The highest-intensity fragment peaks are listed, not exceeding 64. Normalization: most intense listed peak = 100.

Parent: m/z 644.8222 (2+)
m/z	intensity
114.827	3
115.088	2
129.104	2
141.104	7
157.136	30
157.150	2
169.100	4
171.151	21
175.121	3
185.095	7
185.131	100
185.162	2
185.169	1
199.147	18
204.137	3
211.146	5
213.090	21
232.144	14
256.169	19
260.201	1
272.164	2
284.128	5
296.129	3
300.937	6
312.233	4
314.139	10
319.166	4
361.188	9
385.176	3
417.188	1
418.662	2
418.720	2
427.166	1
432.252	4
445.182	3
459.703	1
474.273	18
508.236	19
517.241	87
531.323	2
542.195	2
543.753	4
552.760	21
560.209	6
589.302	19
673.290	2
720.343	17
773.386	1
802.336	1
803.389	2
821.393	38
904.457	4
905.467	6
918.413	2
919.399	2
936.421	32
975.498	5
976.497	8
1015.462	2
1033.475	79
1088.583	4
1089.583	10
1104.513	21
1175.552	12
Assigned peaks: 175.121 (y1 +R) | 232.144 (y2 +G) | 361.188 (y3 +E) | 474.273 (y4 +I) | 589.302 (y5 +D) | 720.343 (y6 +M) | 821.393 (y7 +T) | 936.421 (y8 +D) | 1033.475 (y9 +P) | 517.241 (y9^2+) | 1104.513 (y10 +A) | 552.760 (y10^2+) | 1175.552 (y11 +A) | 185.131 (b2 +IA) | 256.169 (b3 +A) | 803.389 (y7-H2O) | 918.413 (y8-H2O) | 919.399 (y8-NH3) | 1015.462 (y9-H2O) | 508.236 (y9-H2O^2+) | 543.753 (y10-H2O^2+) | 157.136 (a2) | 141.104 (internal AP-CO) | 169.100 (internal AP) | 185.095 (internal PD-CO) | 213.090 (internal PD) | 284.128 (internal APD) | 296.129 (internal PDT-H2O) | 314.139 (internal PDT) | 385.176 (internal APDT) | 445.182 (internal PDTM) | 560.209 (internal PDTMD) | 673.290 (internal PDTMDI)
Match: IAAPDTMDIEGR
Assignment confidence: 0.99
Formula: C53H89N15O20S
Theoretical neutral mass: 1287.6129 Da
Mass error: +13.1 ppm
Bond coverage: 11 of 11
Probable co-eluting peptide: VVLANEEVIDGK (2+), giving 199.147 (b2) | 204.137 (y2) | 312.233 (b3) | 319.166 (y3) | 432.252 (y4) | 531.323 (y5)

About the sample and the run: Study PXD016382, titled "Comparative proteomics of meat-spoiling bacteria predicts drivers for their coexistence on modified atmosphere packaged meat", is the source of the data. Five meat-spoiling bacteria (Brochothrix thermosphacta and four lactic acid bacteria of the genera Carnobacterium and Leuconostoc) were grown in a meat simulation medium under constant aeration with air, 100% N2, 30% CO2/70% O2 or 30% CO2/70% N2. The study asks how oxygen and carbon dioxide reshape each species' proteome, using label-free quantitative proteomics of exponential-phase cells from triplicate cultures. The sample: material: bacterial cells; medium: meat simulation medium; time: exponential growth phase. For digestion, trypsin was used. MS2 spectra: HCD, acquired on Q Exactive HF-X.